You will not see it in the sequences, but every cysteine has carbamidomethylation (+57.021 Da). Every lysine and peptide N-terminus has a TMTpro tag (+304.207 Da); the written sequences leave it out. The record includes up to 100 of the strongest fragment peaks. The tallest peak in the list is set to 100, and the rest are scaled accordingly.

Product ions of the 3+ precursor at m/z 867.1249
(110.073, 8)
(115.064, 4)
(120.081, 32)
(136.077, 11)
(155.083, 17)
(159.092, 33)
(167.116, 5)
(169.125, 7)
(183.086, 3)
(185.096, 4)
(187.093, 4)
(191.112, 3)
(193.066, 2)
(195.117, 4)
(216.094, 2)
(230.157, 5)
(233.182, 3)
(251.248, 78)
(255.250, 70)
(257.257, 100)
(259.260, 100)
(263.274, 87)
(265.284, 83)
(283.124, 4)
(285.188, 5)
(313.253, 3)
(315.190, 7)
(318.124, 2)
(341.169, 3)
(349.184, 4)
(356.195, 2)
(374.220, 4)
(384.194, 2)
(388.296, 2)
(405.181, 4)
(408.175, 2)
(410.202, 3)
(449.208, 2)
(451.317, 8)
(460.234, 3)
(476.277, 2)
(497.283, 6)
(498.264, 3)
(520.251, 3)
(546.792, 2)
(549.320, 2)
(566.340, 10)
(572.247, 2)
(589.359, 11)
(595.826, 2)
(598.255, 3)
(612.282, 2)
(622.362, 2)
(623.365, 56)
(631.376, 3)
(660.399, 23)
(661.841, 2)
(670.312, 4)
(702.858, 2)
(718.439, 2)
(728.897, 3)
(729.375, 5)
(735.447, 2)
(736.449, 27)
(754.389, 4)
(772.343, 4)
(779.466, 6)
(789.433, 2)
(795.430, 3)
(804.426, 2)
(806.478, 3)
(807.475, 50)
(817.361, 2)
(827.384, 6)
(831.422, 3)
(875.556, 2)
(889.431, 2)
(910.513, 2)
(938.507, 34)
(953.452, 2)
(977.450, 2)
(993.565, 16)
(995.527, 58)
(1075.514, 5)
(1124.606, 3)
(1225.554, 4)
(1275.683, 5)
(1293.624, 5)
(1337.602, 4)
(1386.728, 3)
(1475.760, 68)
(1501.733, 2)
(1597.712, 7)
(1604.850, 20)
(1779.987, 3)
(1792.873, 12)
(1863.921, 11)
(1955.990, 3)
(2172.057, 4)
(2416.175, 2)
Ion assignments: 451.317: y1+ +K | 566.340: y2+ +D | 623.365: y3+ +G | 736.449: y4+ +L | 993.565: y6+ +WA | 497.283: y6++ | 1124.606: y7+ +M | 754.389: y11++ | 1604.850: y12+ +P | 831.422: y13++ +G | 476.277: b2+ +NG | 589.359: b3+ +I | 660.399: b4+ +A | 807.475: b5+ +F | 938.507: b6+ +M | 995.527: b7+ +G | 1475.760: b12+ | 1792.873: b14+ +MW | 1863.921: b15+ +A | 549.320: y2-NH3+ | 718.439: y4-H2O+ | 1386.728: b11-H2O+ | 779.466: a5+ | 910.513: a6+ | 410.202: int PPSQ | 612.282: int PPSQAM | 120.081: Imm-F | 159.092: Imm-W
Interpretation: NGIAFMGPPSQAMWALGDK [confident]
Modified residues: only the fixed ones
Mass error: -2.1 ppm
Matched intensity: 40%
Source protein: Acetyl-CoA carboxylase 1 (Acaca, A0A8C2N3F7)
Location: 263-281
Stretches of unproven order: N1-G2, P9-A12

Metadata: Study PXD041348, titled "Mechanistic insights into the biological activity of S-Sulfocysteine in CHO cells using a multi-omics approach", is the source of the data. Species: Cricetulus griseus. Conditions of this sample: run type: fraction series; strain: CHO-K1 GS; material: cells; extract: tryptic peptides, high pH reversed-phase fraction; fraction: fraction 4. Enzymatic digestion was performed using trypsin. MS instrument: timsTOF Pro.